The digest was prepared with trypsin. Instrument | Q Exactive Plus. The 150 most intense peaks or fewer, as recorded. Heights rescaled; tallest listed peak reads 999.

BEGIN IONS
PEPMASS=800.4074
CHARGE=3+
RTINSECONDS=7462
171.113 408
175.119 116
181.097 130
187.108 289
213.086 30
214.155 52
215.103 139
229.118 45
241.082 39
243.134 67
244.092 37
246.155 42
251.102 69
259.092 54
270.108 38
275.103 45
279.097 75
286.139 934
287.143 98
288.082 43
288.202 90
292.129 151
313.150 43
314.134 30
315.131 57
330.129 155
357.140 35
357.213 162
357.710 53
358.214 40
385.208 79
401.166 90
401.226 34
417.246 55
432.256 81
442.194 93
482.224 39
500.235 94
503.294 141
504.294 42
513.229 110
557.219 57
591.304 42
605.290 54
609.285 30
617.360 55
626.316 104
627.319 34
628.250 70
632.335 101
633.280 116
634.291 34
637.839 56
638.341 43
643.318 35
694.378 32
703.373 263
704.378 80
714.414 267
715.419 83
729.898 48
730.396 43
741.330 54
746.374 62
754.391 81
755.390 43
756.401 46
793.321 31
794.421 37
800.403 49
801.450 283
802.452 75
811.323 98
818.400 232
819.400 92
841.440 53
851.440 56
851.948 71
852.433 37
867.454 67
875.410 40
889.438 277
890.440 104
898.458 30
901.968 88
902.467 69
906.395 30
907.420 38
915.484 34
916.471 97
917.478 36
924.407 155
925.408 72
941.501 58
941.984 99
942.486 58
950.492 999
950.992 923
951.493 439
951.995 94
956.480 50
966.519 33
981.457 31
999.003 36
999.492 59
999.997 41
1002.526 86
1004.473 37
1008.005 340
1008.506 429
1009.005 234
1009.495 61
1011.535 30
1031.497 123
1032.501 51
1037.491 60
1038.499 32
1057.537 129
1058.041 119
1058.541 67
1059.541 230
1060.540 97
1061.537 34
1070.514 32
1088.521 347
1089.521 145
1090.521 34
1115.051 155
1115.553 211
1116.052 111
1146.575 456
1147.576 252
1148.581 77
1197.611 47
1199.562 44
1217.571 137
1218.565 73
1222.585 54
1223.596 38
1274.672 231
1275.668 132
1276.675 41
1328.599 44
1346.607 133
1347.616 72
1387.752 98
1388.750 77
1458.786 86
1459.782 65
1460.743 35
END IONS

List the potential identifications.
1) GLDVDPTNEALKSGLADAEASVAR	99%

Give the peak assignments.
y19^2+ = 950.492, b3 = 286.139, y19^2+ iso1 = 950.992, y12 = 1146.575, y19^2+ iso2 = 951.493, y20^2+ iso1 = 1008.506, b2 = 171.113, y20^2+ = 1008.005, internal-SV = 187.108, y9 = 889.438, y7 = 703.373, y12 iso1 = 1147.576, y20^2+ iso2 = 1009.005, y8 = 818.400, y13 = 1274.672, y11 = 1059.541, y22^2+ iso1 = 1115.553, a4 = 357.213, y22^2+ = 1115.051, internal-DVD = 330.129, y5 = 503.294, internal-DV = 215.103, y13 iso1 = 1275.668, y21^2+ = 1057.537, y21^2+ iso1 = 1058.041, y1 = 175.119, y22^2+ iso2 = 1116.052, internal-PTNEA = 513.229, y9 iso1 = 890.440, internal-PTNEAL = 626.316, y6 = 632.335, y19-17^2+ = 941.984, b3 iso1 = 287.143, y14 = 1387.752, y11 iso1 = 1060.540, y19^2+ iso3 = 951.995, b5 = 500.235, internal-PTNE = 442.194, y8 iso1 = 819.400, y18^2+ = 901.968, y15 = 1458.786, y10 = 1002.526, y4 = 432.256, y7 iso1 = 704.378, b4 = 385.208, y12 iso2 = 1148.581, y14 iso1 = 1388.750, y17^2+ iso1 = 851.948, y18^2+ iso1 = 902.467, y21^2+ iso2 = 1058.541, y15 iso1 = 1459.782, y20-17^2+ = 999.492, y19-17^2+ iso1 = 942.486, internal-NEA = 315.131, y13^2+ = 637.839, y17^2+ = 851.440, parent^3+ = 800.403, y15^2+ = 729.898, internal-LD = 229.118, y15^2+ iso1 = 730.396, internal-PTN = 313.150, y13^2+ iso1 = 638.341, y5 iso1 = 504.294, y2 = 246.155, y13 iso2 = 1276.675, y20-17^2+ iso1 = 999.997, a4 iso1 = 358.214, b5-18 = 482.224, y16^2+ = 794.421, internal-NE = 244.092, y20-18^2+ = 999.003, internal-PTNEAL iso1 = 627.319, y11 iso2 = 1061.537, y14^2+ = 694.378, internal-DPT = 314.134, internal-DP = 213.086